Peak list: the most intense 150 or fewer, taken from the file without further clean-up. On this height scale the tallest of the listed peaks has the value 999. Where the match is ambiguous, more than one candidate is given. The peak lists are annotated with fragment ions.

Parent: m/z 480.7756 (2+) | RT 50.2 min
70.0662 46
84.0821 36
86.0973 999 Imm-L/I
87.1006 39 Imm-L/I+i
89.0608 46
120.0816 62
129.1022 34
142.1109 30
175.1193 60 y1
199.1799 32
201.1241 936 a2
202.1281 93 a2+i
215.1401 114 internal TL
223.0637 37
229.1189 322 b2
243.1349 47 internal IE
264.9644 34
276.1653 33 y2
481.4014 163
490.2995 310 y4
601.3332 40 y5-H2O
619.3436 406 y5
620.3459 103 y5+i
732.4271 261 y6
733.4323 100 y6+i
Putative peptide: DLIETLTR [secure, 99%]
Modifications: none
Calculated monoisotopic mass: 959.5288 Da
Matched intensity: 88%
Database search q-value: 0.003
Protein's organism: Dictyostelium discoideum

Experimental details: The sample material stems from Dictyostelium discoideum. Cleaved with trypsin. Instrument used: Q Exactive. Fragmentation used: HCD.